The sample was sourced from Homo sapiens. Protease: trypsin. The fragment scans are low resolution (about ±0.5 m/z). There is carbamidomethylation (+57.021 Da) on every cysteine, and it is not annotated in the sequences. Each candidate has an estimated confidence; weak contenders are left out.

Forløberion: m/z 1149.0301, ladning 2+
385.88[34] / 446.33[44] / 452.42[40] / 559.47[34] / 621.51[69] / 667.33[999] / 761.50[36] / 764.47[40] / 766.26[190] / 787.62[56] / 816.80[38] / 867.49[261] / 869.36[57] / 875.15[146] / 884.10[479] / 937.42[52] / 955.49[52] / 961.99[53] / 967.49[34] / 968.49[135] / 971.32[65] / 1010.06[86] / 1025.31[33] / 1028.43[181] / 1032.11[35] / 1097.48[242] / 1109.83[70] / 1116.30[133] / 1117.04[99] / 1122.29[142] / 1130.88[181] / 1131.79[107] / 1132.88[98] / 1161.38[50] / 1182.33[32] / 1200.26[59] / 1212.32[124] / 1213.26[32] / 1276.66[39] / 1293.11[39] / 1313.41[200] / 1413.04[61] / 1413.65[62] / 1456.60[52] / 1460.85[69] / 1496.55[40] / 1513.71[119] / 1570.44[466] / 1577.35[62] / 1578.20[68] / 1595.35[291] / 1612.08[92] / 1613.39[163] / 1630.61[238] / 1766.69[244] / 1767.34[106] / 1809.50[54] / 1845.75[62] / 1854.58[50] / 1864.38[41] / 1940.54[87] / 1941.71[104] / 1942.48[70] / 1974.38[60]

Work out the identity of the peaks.
667.33 y5; 867.49 y7 +TV; 968.49 y8 +T; 1097.48 y9 +E; 1212.32 y10 +D; 1313.41 y11 +T; 1456.60 y12 +E[+14.0157]; 1513.71 y13 +G; 1570.44 y14 +G; 1766.69 y16 +PV; 884.10 y16++; 1940.54 y18 +SS; 1028.43 y19++ +D; 1200.26 b12; 1630.61 b16; 1845.75 b18 +SQ; 1496.55 y13-NH3; 961.99 y18-H2O++; 967.49 b10-NH3; 1182.33 b12-H2O; 1413.65 b14-NH3; 766.26 y6 or b8-H2O; 1213.26 y10 M+1

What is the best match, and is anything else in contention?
{"QIDSSPVGGE[+14.0157]TDETTVSQNYR": "90%"}

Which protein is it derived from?
Protein transport protein Sec16A (SEC16A, O15027), residues 565 to 585.

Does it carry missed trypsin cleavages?
The peptide contains none.

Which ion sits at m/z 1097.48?
The peak at m/z 1097.48 is assigned to y9, which represents the last 9 residues (ETTVSQNYR), charge 1+.

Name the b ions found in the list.
b12, b16 and b18.